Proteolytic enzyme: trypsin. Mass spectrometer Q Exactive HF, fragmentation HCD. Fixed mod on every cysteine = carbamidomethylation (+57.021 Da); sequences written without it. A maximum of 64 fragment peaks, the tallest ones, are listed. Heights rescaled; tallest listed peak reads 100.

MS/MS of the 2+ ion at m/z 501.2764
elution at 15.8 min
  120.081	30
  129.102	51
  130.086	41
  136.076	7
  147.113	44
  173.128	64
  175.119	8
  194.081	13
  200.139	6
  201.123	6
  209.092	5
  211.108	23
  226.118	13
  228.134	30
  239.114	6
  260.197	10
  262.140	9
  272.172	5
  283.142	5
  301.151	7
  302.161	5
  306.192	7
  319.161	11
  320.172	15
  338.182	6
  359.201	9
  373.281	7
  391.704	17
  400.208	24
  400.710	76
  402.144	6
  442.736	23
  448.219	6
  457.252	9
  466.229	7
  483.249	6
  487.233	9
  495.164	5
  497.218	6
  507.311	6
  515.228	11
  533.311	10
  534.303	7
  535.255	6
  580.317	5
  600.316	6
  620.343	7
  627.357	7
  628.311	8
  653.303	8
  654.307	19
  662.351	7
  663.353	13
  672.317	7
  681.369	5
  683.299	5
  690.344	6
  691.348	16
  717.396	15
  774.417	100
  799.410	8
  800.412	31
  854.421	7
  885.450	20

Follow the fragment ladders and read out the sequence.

For the precursor at m/z 501.2764 in charge state 2+, the neutral mass is 1000.538 Da.

The y series goes from the C-terminus, and its starting value is water plus a proton (19.018):
y1 147.113: +128.095 = K
y2 260.197: +113.084 = L/I
y3 373.281: +113.084 = L/I
y4 533.311: +160.030 = C(+57.02)
y5 620.343: +87.032 = S
y6 717.396: +97.053 = P
y7 774.417: +57.021 = G
Between the last y ion and the whole peptide (MH+): 227.13 = a mass that would fit A + R, or L/I + N, or Q + V

Result: <gap 227.13>GPSCLLK, incomplete where a mass is shown. L stands for leucine or isoleucine, which have the same mass.

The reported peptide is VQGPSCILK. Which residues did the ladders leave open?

VQ accounts for the 227.13 gap (calc. 227.127).
Total: 1000.538 Da calculated, 1000.538 Da from the precursor.

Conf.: 99%
Annotated peaks:
y1 147.113
y2 260.197
y3 373.281
y4 533.311
y5 620.343
y6 717.396
y6++ 359.201
y7 774.417
b2 228.134
y1-H2O 129.102
y1-NH3 130.086
y5-NH3++ 302.161
y8-NH3 885.450
y8-H2O++ 442.736
b2-NH3 211.108
a2 200.139
int(QGP) 283.142
int(GPSC) 402.144